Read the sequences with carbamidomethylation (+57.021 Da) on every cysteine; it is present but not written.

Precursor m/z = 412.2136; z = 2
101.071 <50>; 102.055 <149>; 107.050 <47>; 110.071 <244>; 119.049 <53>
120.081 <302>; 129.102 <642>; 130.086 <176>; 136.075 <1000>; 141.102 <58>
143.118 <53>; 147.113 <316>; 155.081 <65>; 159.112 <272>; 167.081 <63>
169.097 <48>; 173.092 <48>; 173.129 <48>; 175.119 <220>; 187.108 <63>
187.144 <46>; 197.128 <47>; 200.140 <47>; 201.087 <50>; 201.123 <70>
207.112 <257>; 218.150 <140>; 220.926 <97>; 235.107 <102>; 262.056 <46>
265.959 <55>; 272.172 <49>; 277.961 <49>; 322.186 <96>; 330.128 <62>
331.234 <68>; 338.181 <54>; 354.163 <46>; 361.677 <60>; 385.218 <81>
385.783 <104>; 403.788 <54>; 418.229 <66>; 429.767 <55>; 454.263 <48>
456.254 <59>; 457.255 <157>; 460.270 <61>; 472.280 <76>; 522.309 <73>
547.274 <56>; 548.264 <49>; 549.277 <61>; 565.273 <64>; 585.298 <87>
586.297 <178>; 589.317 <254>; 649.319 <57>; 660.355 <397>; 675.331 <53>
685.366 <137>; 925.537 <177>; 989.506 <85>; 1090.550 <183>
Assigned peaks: 147.113 y(1) +K, 218.150 y(2) +A, 331.234 y(3) +L, 589.317 y(5) +EE, 660.355 y(6) +A, 235.107 b(2) +YA, 129.102 y(1)-H2O, 130.086 y(1)-NH3, 200.140 y(2)-H2O, 201.123 y(2)-NH3, 207.112 a(2), 330.128 AEE internal, 102.055 Imm-E, 136.075 Imm-Y
First choice: YAEELAK
Reliability: confident
Modified residues: none
Elemental formula: C37H58N8O13
Monoisotopic mass: 822.4123 Da
Precursor mass error: +0.4 ppm
Explained intensity: 46%
Bond coverage: 5 of 6
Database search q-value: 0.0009
Observed mass: 822.413 Da
Order not shown by the fragments: none

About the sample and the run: Origin (species): Mus musculus. Conditions of this sample: material: testis; genotype: Dnali1 knockout; treatment: anti-DNALI1 immunoprecipitation; extract: anti-DNALI1 immunoprecipitate; method: Orbitrap Fusion HCD DDA. Peptides were generated by digestion with trypsin. The peak lists were processed by MaxQuant, which moves fragments of known charge to their 1+ m/z.